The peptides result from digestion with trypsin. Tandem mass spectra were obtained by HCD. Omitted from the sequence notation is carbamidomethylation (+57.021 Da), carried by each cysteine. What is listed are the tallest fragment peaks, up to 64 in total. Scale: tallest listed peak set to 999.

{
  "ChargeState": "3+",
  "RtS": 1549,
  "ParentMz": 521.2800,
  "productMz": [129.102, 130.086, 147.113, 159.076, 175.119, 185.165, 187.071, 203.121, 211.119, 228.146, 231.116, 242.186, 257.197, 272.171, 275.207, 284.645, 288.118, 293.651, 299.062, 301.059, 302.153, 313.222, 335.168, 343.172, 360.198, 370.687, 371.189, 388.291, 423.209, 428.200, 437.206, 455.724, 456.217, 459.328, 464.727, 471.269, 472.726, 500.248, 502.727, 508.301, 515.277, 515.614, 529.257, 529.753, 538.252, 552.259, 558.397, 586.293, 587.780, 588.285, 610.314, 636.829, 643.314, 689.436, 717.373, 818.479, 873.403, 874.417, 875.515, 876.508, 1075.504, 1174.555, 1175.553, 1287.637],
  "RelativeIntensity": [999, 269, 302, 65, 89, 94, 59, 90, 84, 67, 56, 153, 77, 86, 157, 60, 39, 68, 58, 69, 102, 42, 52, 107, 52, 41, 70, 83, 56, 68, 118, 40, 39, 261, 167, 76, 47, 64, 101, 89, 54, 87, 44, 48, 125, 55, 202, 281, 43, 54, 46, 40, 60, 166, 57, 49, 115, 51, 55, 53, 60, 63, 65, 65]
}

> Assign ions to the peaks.
y1-H2O+ 129.10 | y1-NH3+ 130.09 | y1+ 147.11 | internal TG 159.08 | internal GE 187.07 | internal MV-CO 203.12 | b2-NH3+ 211.12 | b2+ 228.15 | internal MV 231.12 | internal LK 242.19 | y2-H2O+ 257.20 | y2+ 275.21 | b5-H2O++ 284.65 | internal TGE 288.12 | b5++ 293.65 | internal MVA 302.15 | internal ALK 313.22 | b6-H2O++ 335.17 | b3+ 343.17 | y3+ 388.29 | b8-H2O++ 428.20 | b8++ 437.21 | y4+ 459.33 | b4+ 471.27 | b9++ 502.73 | parent-H2O+++ 515.28 | parent-H2O+++ 13C 515.61 | b10++ 552.26 | y5+ 558.40 | b5+ 586.29 | b11++ 587.78 | b11++ 13C 588.29 | y6+ 689.44 | y7+ 818.48 | b8+ 873.40 | b11+ 1174.56 | b11+ 13C 1175.55 | b12+ 1287.64

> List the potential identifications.
ARDKDTGEMVALKK 99%

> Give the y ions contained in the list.
y1, y2, y3, y4, y5, y6 and y7.

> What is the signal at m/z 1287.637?
That's b12+ at m/z 1287.637, in other words the first 12 residues (ARDKDTGEMVAL), charge 1+.

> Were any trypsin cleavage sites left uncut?
Yes: after R2, K4 and K13 (3 in all).